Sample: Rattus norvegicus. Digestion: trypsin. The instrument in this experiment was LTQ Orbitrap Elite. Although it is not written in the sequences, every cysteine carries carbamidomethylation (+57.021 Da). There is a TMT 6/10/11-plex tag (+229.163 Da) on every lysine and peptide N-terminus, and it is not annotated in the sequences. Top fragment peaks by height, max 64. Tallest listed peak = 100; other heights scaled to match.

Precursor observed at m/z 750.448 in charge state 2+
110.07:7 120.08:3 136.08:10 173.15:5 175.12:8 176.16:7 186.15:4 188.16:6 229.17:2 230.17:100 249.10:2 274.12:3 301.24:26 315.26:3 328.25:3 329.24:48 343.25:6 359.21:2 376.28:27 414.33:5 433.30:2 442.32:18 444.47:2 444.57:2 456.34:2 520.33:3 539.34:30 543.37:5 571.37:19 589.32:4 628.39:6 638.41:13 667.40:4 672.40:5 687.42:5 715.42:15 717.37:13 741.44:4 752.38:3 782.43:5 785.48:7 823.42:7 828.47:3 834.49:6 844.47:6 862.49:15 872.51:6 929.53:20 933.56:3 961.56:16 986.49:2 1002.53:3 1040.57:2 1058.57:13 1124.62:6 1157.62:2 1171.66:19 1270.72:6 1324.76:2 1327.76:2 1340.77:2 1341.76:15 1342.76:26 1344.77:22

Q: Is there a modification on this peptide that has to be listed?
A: No, none to report.

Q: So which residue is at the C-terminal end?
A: The residue is lysine (K).

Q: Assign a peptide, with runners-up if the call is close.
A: VIEGSFVYK, firm

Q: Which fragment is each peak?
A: {"120.08": "immonium F", "136.08": "immonium Y", "230.17": "whole tag", "301.24": "a1", "329.24": "b1", "376.28": "y1", "414.33": "a2", "442.32": "b2", "539.34": "y2", "543.37": "a3", "571.37": "b3", "628.39": "b4", "638.41": "y3", "687.42": "a5", "715.42": "b5", "741.44": "p-18(2+)", "785.48": "y4", "834.49": "a6", "844.47": "b6-18", "862.49": "b6", "872.51": "y5", "929.53": "y6", "933.56": "a7", "961.56": "b7", "1040.57": "y7-18", "1058.57": "y7", "1124.62": "b8", "1171.66": "y8"}

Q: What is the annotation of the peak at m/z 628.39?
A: m/z 628.39 is assigned as b4, that is, the first 4 residues (VIEG), charge 1+.

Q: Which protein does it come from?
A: Rab GDP dissociation inhibitor beta (Gdi2, P50399), residues 104 to 112.

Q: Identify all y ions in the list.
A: y1, y2, y3, y4, y5, y6, y7 and y8.